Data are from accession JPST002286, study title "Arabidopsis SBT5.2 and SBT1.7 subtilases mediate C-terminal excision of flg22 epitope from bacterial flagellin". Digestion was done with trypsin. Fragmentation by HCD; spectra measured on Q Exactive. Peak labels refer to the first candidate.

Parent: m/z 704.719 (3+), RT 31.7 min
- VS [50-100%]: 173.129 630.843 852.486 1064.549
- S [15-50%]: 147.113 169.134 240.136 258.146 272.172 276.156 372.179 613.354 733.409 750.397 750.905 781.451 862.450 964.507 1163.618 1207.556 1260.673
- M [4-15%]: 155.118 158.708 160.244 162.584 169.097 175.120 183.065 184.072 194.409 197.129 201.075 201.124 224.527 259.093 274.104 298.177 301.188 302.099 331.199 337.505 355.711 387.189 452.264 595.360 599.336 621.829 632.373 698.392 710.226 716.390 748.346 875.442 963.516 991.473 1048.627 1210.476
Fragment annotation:
147.113,y1 +K
276.156,y2 +E
632.373,y5 +KVE
733.409,y6 +T
862.450,y7 +E
963.516,y8 +T
1064.549,y9 +T
1163.618,y10 +V
1260.673,y11 +P
630.843,y11 2+
750.397,y14 2+ +PAA
258.146,b2 +KE
387.189,b3 +E
613.354,b5 +IL
355.711,b6 2+ +P
781.451,b7 +A
852.486,b8 +A
716.390,y6-NH3
621.829,y11-H2O 2+
240.136,b2-H2O
298.177,b5-H2O 2+
169.097,internal PA
169.134,internal PV-CO
173.129,internal VT-CO
197.129,internal PV
201.124,internal VT
259.093,internal EE
372.179,internal EEI
Top hit: KEEILPAAPVTTETKVEEK [0.99]
Modified residues: none | Formula: C93H158N22O33 | Share of listed intensity explained: 67% | Order not fixed by the main ion series: K1-E2, K15-E17